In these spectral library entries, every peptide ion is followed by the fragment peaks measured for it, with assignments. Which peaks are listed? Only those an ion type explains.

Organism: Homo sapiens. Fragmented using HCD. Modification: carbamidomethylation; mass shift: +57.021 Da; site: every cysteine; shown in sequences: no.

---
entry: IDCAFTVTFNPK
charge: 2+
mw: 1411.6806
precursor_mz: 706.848
mz_array: [1299.605, 1184.569, 1024.542, 953.507, 806.440, 690.285, 606.323, 505.280, 494.170, 488.249, 460.186, 449.237, 389.148, 379.144, 363.166, 361.153, 358.207, 347.102, 341.181, 244.165, 229.118, 226.155, 201.123, 147.113, 133.043, 130.086, 129.102, 120.081]
intensity_array: [22, 23, 52, 100, 90, 10, 58, 18, 11, 9, 12, 5, 45, 19, 9, 13, 36, 35, 23, 67, 34, 9, 42, 30, 77, 16, 46, 63]
label: ["y11", "y10", "y9", "y8", "y7", "b6-H2O", "y5", "y4", "internal DCAF", "y4-NH3", "b4", "internal FTVT", "b3", "internal CAF", "internal TFN", "a3", "y3", "internal DCA", "y3-NH3", "y2", "b2", "y2-H2O", "a2", "y1", "Imm-C(cam)", "y1-NH3", "y1-H2O", "Imm-F"]
Certainty: secure

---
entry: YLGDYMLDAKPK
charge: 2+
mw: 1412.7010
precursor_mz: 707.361
mz_array: [1250.649, 1137.565, 1120.544, 1119.564, 1080.546, 965.516, 802.453, 671.413, 625.831, 612.264, 594.264, 584.272, 569.287, 558.327, 523.225, 483.263, 467.161, 449.208, 443.300, 431.197, 428.253, 421.210, 410.138, 408.199, 372.262, 360.160, 354.250, 336.119, 334.177, 315.168, 300.157, 295.112, 286.141, 279.099, 277.156, 267.117, 251.104, 249.161, 245.132, 244.166, 229.119, 227.140, 226.156, 217.138, 200.140, 171.114, 147.114, 143.119, 136.076, 130.087, 129.103]
intensity_array: [3, 40, 1, 2, 5, 16, 11, 18, 3, 1, 4, 1, 5, 11, 2, 2, 5, 7, 20, 7, 3, 3, 1, 1, 9, 7, 1, 10, 3, 4, 1, 7, 6, 1, 18, 4, 2, 99, 1, 28, 1, 1, 11, 3, 5, 1, 5, 2, 100, 2, 24]
label: ["y11", "y10", "y10-NH3", "y10-H2O", "y9", "y8", "y7", "y6", "y11²⁺", "b5", "b5-H2O", "a5", "y10²⁺", "y5", "internal DYML", "y8²⁺", "internal GDYM", "b4", "y4", "b4-H2O", "internal LDAK", "a4", "internal DYM", "internal YML", "y3", "internal MLD", "y3-H2O", "internal GDY", "b3", "internal DAK", "internal LDA", "internal YM", "internal LGD", "internal DY", "b2", "internal YM-CO", "internal DY-CO", "a2", "internal ML", "y2", "internal LD", "y2-NH3", "y2-H2O", "internal ML-CO", "internal AK", "internal LG", "y1", "internal LG-CO", "Imm-Y", "y1-NH3", "y1-H2O"]
Certainty: secure

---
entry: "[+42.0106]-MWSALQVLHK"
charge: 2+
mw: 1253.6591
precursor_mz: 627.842
mz_array: [1081.622, 1063.606, 895.543, 877.533, 858.427, 808.510, 737.473, 631.296, 624.388, 607.366, 541.316, 532.803, 532.310, 518.210, 500.200, 496.329, 448.276, 447.172, 429.162, 412.259, 404.759, 400.224, 397.259, 369.242, 360.140, 350.223, 345.159, 342.130, 341.222, 327.148, 313.190, 284.174, 274.120, 266.163, 256.110, 251.152, 246.126, 242.152, 174.060, 159.093, 147.114, 146.065, 130.087, 129.104, 110.072]
intensity_array: [11, 2, 59, 6, 3, 34, 32, 5, 15, 6, 17, 19, 3, 8, 23, 11, 5, 6, 16, 2, 2, 3, 15, 1, 17, 2, 1, 2, 3, 11, 2, 26, 7, 10, 5, 5, 4, 3, 8, 100, 7, 9, 4, 4, 5]
label: ["y9", "y9-H2O", "y8", "y8-H2O", "b7", "y7", "y6", "b5", "y5", "y5-NH3", "y9²⁺", "y9-NH3²⁺", "y9-H2O²⁺", "b4", "b4-H2O", "y4", "y8²⁺", "b3", "b3-H2O", "internal ALQV", "y7²⁺", "internal SALQ", "y3", "y6²⁺", "b2", "internal VLH", "internal WSA", "b2-H2O", "internal LQV", "internal WSA-H2O", "internal ALQ", "y2", "internal WS", "y2-H2O", "internal WS-H2O", "internal LH", "internal WS-CO", "internal LQ", "b1", "Imm-W", "y1", "a1", "y1-NH3", "y1-H2O", "Imm-H"]
Certainty: secure

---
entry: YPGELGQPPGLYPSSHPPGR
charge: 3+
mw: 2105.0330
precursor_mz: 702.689
mz_array: [1361.707, 1272.633, 1264.661, 1167.603, 1109.562, 997.490, 996.482, 923.965, 923.472, 842.414, 834.424, 830.936, 830.432, 774.397, 773.899, 745.352, 737.375, 736.876, 728.331, 727.344, 717.360, 681.354, 672.846, 672.355, 650.338, 648.334, 632.830, 617.296, 584.303, 582.290, 563.307, 560.273, 532.276, 528.286, 499.247, 447.189, 431.233, 426.247, 419.195, 417.716, 408.712, 397.209, 365.218, 329.194, 318.146, 284.125, 268.167, 261.125, 252.135, 233.130, 232.142, 213.628, 186.089, 185.093, 175.120, 155.082, 136.076, 110.072]
intensity_array: [4, 8, 7, 5, 19, 18, 14, 5, 4, 3, 76, 4, 3, 5, 3, 33, 14, 6, 4, 3, 5, 100, 4, 4, 6, 8, 12, 3, 3, 12, 8, 5, 6, 13, 13, 10, 3, 56, 3, 44, 3, 13, 6, 5, 3, 16, 6, 4, 8, 6, 3, 3, 3, 6, 3, 7, 37, 8]
label: ["y13", "b12", "y12", "y11", "b11", "y9", "b10", "y18²⁺ isotope", "y18²⁺", "b8", "y8", "y16²⁺ isotope", "y16²⁺", "y15²⁺ isotope", "y15²⁺", "b7", "y7", "y14-NH3²⁺", "b7-NH3", "b7-H2O", "a7", "y13²⁺", "y13-NH3²⁺", "y13-H2O²⁺", "y6", "y19³⁺", "y12²⁺", "b6", "y11²⁺", "internal PGELGQ", "y5", "b5", "a5", "internal PPGLY", "y9²⁺", "b4", "internal PGLY", "y4", "a4", "y8²⁺", "y8-H2O²⁺", "internal PGEL", "internal PPGL", "y3", "b3", "internal PGE", "internal PGL", "b2", "internal PPG", "a2", "y2", "y4²⁺", "internal GQ", "internal PS", "y1", "internal PG", "Imm-Y", "Imm-H"]
Certainty: secure

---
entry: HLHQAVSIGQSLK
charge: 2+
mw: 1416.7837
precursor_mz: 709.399
mz_array: [1167.652, 1030.588, 1013.559, 902.531, 831.487, 773.397, 732.433, 700.882, 700.393, 686.369, 640.870, 587.306, 584.328, 571.298, 532.306, 516.264, 388.210, 379.208, 370.198, 266.125, 260.196, 251.150, 223.155, 147.113, 130.086, 129.102, 110.071]
intensity_array: [56, 41, 9, 39, 7, 5, 26, 9, 16, 20, 7, 6, 46, 5, 21, 6, 14, 5, 55, 7, 9, 100, 69, 17, 5, 18, 44]
label: ["y11", "y10", "y10-NH3", "y9", "y8", "b7", "y7", "precursor-NH3²⁺", "precursor-H2O²⁺", "b6", "y12²⁺", "b5", "y11²⁺", "b11-NH3²⁺", "y5", "b4", "b3", "internal LHQ", "b3-H2O", "internal HQ", "y2", "b2", "a2", "y1", "y1-NH3", "y1-H2O", "Imm-H"]
Certainty: secure